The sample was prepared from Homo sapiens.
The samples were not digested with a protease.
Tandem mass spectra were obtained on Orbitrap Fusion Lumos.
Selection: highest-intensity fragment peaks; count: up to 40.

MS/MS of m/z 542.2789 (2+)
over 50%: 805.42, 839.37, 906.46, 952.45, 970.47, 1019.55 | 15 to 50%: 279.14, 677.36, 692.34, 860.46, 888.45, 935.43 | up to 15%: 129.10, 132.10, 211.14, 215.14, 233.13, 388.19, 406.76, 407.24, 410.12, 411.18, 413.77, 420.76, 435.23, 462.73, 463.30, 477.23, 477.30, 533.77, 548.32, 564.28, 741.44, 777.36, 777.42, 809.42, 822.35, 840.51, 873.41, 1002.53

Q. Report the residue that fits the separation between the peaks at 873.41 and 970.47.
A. Observed difference: 97.06. Matching residue: proline (P). Residue mass: 97.05.

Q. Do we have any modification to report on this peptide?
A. Yes. Present: oxidation on M8.

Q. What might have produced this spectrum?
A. IPSHLEQM[+15.9949]L [firm]

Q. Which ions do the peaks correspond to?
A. {"b7+": 805.42, "y8-CH4SO+": 906.46, "y8+": 970.47, "b8+": 952.45, "int(PSHLEQ)": 692.34, "b8-CH4SO+": 888.45, "b6+": 677.36, "y2+": 279.14, "b8-NH3+": 935.43, "a7+": 777.42, "b4+": 435.23, "y7+": 873.41, "int(PSHLE)": 564.28, "y1+": 132.10, "y2-CH4SO+": 215.14, "b5+": 548.32, "y7-CH4SO+": 809.42, "y8-NH3++": 477.23, "b2+": 211.14, "a4+": 407.24, "parent-NH3++": 533.77}

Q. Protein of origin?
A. FHF complex subunit HOOK interacting protein 2A (FHIP2A, Q5W0V3), residues 52 to 60.

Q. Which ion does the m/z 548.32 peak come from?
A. m/z: 548.32 | Ion: b5+ | Description: the first 5 residues (IPSHL), charge 1+

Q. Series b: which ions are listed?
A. b2, b4, b5, b6, b7 and b8.

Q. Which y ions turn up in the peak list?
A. y1, y2, y7 and y8.